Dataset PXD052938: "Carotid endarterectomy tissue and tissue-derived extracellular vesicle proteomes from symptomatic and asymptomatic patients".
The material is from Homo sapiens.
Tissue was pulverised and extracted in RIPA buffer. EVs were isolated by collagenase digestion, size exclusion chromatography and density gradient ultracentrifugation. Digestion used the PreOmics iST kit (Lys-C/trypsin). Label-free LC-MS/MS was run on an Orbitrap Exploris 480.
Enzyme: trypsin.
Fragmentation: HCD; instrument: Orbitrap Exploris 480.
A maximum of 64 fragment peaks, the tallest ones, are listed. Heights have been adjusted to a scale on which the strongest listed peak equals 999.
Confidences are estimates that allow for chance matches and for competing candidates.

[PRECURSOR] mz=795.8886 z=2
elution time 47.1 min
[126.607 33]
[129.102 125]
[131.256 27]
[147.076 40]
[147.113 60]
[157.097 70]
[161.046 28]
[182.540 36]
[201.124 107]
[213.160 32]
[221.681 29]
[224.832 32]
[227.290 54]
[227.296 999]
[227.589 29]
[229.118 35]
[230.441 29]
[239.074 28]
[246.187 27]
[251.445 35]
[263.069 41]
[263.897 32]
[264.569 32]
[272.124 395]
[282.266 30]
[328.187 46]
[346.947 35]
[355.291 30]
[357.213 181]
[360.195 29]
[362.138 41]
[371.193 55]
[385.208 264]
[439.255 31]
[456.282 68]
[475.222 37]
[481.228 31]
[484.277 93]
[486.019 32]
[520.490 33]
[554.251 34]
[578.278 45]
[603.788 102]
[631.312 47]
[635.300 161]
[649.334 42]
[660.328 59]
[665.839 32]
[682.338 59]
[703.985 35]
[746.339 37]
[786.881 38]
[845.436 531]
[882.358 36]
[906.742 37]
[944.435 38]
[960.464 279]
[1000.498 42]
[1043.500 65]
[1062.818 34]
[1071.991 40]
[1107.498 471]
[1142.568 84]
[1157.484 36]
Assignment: GVDIVM[+15.9949]DPLGGSDTAK (very high)
PTMs: oxidation on M6; Error: +1.2 ppm; Intensity explained: 63%; Bond coverage: 9 of 15; Source protein: Synaptic vesicle membrane protein VAT-1 homolog (VAT1, Q99536); Protein positions: 256-271; Taxon: Homo sapiens; Measured neutral mass: 1589.763 Da; Stretches of unproven order: G1-V2, P8-L9, G11-A15
Fragment ions: 129.102 is a2, 147.113 is y1, 157.097 is b2, 201.124 is y2-NH3, 213.160 is int. IV, 229.118 is int. DI, 263.069 is int. M[+15.9949]D, 272.124 is b3, 328.187 is int. VDI, 357.213 is a4, 360.195 is int. IVM[+15.9949], 362.138 is int. VM[+15.9949]D, 385.208 is b4, 456.282 is a5, 475.222 is int. DIVM[+15.9949], 484.277 is b5, 554.251 is y11++, 578.278 is y6, 603.788 is y12++, 631.312 is b6, 635.300 is y7, 660.328 is y13++, 682.338 is b7-CH4SO, 746.339 is b7, 786.881 is precursor-H2O++, 845.436 is y9, 960.464 is y10, 1043.500 is y11-CH4SO, 1107.498 is y11, 1142.568 is y12-CH4SO